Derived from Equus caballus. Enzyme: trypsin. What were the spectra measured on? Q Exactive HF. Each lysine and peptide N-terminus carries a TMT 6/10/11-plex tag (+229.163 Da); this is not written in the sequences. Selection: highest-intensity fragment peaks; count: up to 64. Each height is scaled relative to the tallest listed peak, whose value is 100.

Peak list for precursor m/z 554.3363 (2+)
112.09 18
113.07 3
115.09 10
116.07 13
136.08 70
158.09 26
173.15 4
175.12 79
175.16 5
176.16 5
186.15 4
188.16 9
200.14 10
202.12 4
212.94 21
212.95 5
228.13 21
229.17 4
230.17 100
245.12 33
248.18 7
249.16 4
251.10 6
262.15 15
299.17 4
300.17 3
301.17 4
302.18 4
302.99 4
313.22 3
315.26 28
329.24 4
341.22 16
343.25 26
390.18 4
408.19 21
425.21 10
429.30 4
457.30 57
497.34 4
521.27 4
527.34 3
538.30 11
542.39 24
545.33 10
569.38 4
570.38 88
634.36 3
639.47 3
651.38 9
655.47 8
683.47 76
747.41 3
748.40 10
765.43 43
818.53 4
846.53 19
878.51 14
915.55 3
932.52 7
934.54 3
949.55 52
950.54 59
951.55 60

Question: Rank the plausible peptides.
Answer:
  INLLYSR	secure

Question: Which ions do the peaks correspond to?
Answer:
175.12,y1
262.15,y2
425.21,y3
538.30,y4
651.38,y5
765.43,y6
343.25,b1
457.30,b2
570.38,b3
683.47,b4
846.53,b5
158.09,y1-NH3
245.12,y2-NH3
408.19,y3-NH3
521.27,y4-NH3
634.36,y5-NH3
747.41,y6-H2O
748.40,y6-NH3
915.55,b6-H2O
315.26,a1
429.30,a2
542.39,a3
655.47,a4
818.53,a5
545.33,parent-H2O++
200.14,NL-CO internal
228.13,NL internal
251.10,YS internal
341.22,NLL internal
112.09,R-NH3 immonium
136.08,Y immonium
230.17,cleaved tag